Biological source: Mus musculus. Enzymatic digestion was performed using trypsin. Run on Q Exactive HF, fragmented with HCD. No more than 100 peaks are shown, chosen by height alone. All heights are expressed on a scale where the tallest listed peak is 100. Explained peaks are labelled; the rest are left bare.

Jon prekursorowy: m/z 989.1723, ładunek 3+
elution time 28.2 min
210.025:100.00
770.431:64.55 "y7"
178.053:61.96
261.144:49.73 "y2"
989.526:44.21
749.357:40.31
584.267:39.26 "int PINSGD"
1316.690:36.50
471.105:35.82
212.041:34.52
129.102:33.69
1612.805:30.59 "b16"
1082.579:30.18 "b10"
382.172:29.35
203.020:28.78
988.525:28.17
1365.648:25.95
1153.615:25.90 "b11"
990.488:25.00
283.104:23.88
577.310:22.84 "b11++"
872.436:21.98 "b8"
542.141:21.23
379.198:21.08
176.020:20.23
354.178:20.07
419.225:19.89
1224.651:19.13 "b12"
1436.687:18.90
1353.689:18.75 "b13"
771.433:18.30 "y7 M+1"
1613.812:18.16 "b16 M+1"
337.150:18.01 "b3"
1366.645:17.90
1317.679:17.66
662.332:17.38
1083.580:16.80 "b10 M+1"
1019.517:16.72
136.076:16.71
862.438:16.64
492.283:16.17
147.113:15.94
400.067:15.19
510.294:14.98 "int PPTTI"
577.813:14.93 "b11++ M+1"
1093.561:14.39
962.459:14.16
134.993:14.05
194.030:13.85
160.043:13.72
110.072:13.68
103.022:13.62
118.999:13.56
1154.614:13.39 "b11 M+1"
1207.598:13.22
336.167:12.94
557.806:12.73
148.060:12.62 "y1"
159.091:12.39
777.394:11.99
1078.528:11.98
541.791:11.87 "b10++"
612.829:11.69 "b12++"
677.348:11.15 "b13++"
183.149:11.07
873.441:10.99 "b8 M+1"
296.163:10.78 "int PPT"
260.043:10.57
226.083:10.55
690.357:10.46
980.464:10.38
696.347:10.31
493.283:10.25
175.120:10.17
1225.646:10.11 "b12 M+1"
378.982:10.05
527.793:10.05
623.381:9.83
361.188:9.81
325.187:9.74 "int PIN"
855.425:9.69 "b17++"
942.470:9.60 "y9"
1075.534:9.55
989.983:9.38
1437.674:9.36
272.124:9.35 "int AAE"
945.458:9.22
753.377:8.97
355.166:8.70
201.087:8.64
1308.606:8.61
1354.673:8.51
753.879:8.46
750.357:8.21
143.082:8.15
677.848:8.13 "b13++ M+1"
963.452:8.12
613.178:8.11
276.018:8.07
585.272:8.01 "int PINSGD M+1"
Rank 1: (-17.03)-QQPPGPRQPIAAETSAPINSGDPPTTILE, fairly confident, 90%
PTMs: cyclisation to pyroglutamate on the N-terminus | Chemical formula: C129H205N35O45 | Theoretical neutral mass: 2964.4829 Da | Precursor error: +4.1 ppm | Bond coverage: 12 of 28 | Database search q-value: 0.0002 | Source protein: Y-box-binding protein 2 (Ybx2, Q9Z2C8) | Position in protein: 332-360 | Organism: Mus musculus